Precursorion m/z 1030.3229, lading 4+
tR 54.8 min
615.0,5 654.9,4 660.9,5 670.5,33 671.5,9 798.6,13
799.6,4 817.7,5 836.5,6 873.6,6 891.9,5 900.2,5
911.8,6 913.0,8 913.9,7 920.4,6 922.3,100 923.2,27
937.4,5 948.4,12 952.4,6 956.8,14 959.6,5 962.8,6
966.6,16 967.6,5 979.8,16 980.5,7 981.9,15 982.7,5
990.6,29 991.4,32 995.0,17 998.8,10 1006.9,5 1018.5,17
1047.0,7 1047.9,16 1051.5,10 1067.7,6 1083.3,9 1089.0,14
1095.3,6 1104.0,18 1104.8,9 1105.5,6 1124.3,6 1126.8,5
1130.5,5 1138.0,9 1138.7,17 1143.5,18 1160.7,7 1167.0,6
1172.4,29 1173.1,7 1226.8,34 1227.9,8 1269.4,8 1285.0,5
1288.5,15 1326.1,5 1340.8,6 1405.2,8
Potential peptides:
- AALGQYSYIVDKNFNNLIIHPLSNFSAQSIKPLALTR selected as M+1 (prob. 0.30)
- AALGQYSYIVDKN(deam)FNNLIIHPLSNFSAQSIKPLALTR (prob. 0.15)
- AALGQYSYIVDKNFNNLIIHPLSN(deam)FSAQSIKPLALTR (prob. 0.15)
- AALGQYSYIVDKNFN(deam)NLIIHPLSNFSAQSIKPLALTR (prob. 0.10)
Peak labels, taking the likeliest candidate: 670.5 is y6; 671.5 is y6 13C; 798.6 is y7; 799.6 is y7 13C; 836.5 is b8-18; 911.8 is y8; 922.3 is y17^2; 956.8 is b17^2; 979.8 is y26^3; 981.9 is y18-18^2 or y9-17; 990.6 is y18^2; 998.8 is y9; 1089.0 is y29^3; 1104.0 is y20^2; 1126.8 is y10; 1138.0 is b20^2; 1172.4 is y31^3; 1226.8 is y32^3; 1269.4 is y33^3; 1285.0 is y12; 1288.5 is y34^3

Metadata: The study's record names Mesomycoplasma hyopneumoniae J and Mesomycoplasma hyopneumoniae 7448. Experimental condition: strain: 7448; treatment: control (no stress). Digestion protease: trypsin. Instrument: LTQ Orbitrap Elite, CID. Fragments were measured at unit resolution, so match them within 0.5 m/z.